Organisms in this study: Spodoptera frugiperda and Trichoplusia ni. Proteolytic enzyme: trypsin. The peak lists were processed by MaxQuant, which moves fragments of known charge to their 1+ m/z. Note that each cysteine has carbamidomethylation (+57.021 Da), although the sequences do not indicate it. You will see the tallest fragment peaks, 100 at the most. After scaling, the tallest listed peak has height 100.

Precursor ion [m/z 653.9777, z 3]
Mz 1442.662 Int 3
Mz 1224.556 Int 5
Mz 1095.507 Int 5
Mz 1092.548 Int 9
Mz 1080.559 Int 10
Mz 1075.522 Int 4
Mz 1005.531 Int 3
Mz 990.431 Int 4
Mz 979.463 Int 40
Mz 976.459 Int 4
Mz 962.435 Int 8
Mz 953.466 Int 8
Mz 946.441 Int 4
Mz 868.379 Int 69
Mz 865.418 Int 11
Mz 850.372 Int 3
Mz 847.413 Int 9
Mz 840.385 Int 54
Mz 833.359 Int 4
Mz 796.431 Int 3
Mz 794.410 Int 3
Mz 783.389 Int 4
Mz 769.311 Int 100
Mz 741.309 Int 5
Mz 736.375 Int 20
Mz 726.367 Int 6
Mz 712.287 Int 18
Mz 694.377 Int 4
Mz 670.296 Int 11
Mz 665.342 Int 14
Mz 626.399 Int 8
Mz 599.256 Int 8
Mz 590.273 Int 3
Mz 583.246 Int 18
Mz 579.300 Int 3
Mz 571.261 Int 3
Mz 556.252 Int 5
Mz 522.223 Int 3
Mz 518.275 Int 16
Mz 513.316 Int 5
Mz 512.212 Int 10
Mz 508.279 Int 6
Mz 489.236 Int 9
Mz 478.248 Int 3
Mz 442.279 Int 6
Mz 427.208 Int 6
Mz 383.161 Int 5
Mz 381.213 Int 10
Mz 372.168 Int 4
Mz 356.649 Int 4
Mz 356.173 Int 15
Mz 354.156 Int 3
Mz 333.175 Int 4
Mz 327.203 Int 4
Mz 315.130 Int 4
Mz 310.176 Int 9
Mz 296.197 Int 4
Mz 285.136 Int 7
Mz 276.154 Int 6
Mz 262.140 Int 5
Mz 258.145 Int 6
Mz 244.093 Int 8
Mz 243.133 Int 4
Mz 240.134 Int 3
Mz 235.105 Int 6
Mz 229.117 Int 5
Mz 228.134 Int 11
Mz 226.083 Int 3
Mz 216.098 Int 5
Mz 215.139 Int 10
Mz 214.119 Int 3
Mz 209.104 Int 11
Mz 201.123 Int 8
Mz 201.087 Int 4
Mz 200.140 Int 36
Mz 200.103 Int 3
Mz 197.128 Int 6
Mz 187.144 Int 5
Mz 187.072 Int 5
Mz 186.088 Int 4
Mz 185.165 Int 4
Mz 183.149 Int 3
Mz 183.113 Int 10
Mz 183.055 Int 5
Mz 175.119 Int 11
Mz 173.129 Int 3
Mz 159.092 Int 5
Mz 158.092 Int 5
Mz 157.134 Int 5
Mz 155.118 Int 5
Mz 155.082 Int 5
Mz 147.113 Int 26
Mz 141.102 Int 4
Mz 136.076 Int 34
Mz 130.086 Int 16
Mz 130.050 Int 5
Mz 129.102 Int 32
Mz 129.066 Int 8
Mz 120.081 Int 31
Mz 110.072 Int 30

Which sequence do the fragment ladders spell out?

The precursor sits at m/z 653.9777 with charge 3+, so the neutral mass is 1958.911 Da.

Reading from the C-terminal end, the y series starts at water plus a proton (19.018):
y1 147.113: +128.095 = K
y2 310.176: +163.063 = Y
y3 381.213: +71.037 = A
y4 518.275: +137.062 = H
y5 665.342: +147.067 = F
y6 736.375: +71.033 = A
y7 865.418: +129.043 = E
y8 979.463: +114.045 = N
y9 1092.548: +113.085 = L/I
The last y ion falls 867.37 short of MH+, which corresponds to a stretch of undetermined residues

The b series goes from the N-terminus, and its starting value is a proton (1.007):
b? 383.161: +382.154 = a stretch of undetermined residues
b? 512.212: +129.051 = E
b? 583.246: +71.034 = A
b? 712.287: +129.041 = E
b? 769.311: +57.024 = G
b? 868.379: +99.068 = V
b? 1095.507: +227.128 = a gap (could be A + R, or L/I + N, or Q + V, in either order)
b? 1224.556: +129.049 = E
b? 1442.662: +218.106 = a gap (could be A + F, in either order)

What the steps support is <gap 382.154>EAEGVLNEAFHAYK; they leave the rest open. L stands for leucine or isoleucine, which have the same mass.

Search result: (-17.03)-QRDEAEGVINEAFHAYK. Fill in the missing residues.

- (-17.03)-QRD: calculated 382.160, observed 382.154
Total: 1958.912 Da calculated, 1958.911 Da from the precursor.

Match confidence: confident, 99%
Peak assignments:
| m/z | ion |
|---|---|
| 110.072 | imm H |
| 120.081 | imm F |
| 129.102 | y1-H2O |
| 130.086 | y1-NH3 |
| 136.076 | imm Y |
| 147.113 | y1 |
| 187.072 | internal EG |
| 200.140 | internal IN-CO |
| 201.087 | internal EA |
| 209.104 | internal HA |
| 216.098 | internal NE-CO |
| 226.083 | internal NE-H2O |
| 228.134 | internal IN |
| 235.105 | internal AY |
| 244.093 | internal NE |
| 285.136 | internal FH |
| 310.176 | y2 |
| 315.130 | internal NEA |
| 327.203 | internal VIN |
| 333.175 | y5^2 |
| 356.173 | internal AFH |
| 356.649 | b6^2 |
| 372.168 | internal HAY |
| 381.213 | y3 |
| 383.161 | b3 |
| 427.208 | internal AFHA |
| 512.212 | b4 |
| 518.275 | y4 |
| 583.246 | b5 |
| 665.342 | y5 |
| 712.287 | b6 |
| 736.375 | y6 |
| 769.311 | b7 |
| 840.385 | a8 |
| 847.413 | y7-H2O |
| 850.372 | b8-H2O |
| 865.418 | y7 |
| 868.379 | b8 |
| 962.435 | y8-NH3 |
| 979.463 | y8 |
| 1075.522 | y9-NH3 |
| 1092.548 | y9 |
| 1095.507 | b10 |
| 1224.556 | b11 |
| 1442.662 | b13 |